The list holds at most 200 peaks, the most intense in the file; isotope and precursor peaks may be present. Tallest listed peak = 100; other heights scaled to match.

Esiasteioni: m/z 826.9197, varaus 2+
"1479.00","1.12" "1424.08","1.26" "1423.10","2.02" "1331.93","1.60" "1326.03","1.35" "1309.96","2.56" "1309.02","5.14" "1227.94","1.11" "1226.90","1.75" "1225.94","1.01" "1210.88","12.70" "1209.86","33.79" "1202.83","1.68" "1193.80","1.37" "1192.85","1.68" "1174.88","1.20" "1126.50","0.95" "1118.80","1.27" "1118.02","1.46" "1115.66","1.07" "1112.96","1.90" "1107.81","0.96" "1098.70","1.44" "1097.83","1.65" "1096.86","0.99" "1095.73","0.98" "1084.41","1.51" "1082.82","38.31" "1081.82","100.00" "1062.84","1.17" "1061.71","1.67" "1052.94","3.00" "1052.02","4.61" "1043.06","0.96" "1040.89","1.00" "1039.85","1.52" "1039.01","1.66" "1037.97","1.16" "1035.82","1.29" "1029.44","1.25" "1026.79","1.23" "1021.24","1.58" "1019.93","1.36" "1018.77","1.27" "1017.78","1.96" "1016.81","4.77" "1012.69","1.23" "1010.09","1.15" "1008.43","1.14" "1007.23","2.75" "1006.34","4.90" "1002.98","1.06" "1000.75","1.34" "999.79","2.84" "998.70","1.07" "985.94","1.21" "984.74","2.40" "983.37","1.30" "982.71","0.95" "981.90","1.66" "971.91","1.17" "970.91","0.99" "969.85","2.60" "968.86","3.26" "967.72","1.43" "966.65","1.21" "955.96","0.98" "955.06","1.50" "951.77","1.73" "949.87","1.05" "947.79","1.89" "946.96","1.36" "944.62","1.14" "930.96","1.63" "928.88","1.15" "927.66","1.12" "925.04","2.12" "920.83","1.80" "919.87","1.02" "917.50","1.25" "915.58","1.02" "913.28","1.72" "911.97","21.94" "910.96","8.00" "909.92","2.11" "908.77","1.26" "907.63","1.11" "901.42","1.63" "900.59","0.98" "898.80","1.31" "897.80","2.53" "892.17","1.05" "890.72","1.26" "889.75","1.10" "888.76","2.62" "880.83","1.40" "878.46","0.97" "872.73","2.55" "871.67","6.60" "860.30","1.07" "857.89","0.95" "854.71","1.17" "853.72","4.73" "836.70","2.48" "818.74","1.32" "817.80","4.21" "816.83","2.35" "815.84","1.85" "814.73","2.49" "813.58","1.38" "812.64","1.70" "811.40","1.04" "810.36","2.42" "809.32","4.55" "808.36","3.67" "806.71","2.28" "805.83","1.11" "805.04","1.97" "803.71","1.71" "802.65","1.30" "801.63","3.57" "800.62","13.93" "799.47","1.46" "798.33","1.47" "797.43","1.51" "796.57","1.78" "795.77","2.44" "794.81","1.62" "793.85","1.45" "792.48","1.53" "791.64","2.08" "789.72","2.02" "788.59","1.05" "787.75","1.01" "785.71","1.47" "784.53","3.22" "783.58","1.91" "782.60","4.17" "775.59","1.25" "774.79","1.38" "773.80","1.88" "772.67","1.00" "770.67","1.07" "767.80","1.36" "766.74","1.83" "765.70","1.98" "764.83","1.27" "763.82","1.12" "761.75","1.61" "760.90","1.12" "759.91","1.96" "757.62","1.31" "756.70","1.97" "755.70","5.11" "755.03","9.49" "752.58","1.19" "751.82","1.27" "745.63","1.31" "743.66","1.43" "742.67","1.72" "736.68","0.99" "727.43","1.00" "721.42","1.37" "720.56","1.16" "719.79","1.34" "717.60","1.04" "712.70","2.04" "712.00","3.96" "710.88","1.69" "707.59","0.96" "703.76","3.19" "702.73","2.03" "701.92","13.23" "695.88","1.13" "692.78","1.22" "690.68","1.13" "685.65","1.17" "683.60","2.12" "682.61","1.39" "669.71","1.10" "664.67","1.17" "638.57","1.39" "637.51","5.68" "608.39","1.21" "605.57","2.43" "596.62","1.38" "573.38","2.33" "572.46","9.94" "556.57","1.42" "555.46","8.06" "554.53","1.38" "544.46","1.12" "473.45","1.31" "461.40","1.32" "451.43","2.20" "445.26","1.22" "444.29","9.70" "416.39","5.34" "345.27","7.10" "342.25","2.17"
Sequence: MVNVQPLAYWEFR
Posterior probability: 99%
Error: +4.1 ppm
Cleavages seen: 8 of 12
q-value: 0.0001
Observed mass: 1651.825 Da
Residues the ladder does not order: M1-N3, E11-R13
Fragment ions: 345.27 = b3; 416.39 = a4; 444.29 = b4; 445.26 = b4 isotope; 451.43 = y3; 555.46 = b5-NH3; 556.57 = b5-NH3 isotope; 572.46 = b5; 573.38 = b5 isotope; 605.57 = y9^2; 637.51 = y4; 638.57 = y4 isotope; 800.62 = y5; 801.63 = y5 isotope; 836.70 = b8-NH3; 871.67 = y6; 872.73 = y6 isotope; 984.74 = y7; 985.94 = y7 isotope; 999.79 = b9-NH3; 1000.75 = b9-NH3 isotope; 1016.81 = b9; 1017.78 = b9 isotope; 1081.82 = y8; 1082.82 = y8 isotope; 1209.86 = y9; 1210.88 = y9 isotope; 1309.02 = y10; 1309.96 = y10 isotope

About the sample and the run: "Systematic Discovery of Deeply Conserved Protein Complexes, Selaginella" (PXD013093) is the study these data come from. Taxon: Selaginella moellendorffii. The sample: run type: fraction series; material: green tissue; extract: native protein extract, size exclusion chromatography; fraction: SEC fraction 26. Cleavage enzyme: trypsin. The data come from Orbitrap Fusion Lumos. Low-resolution MS/MS; allow 0.5 m/z on fragment masses.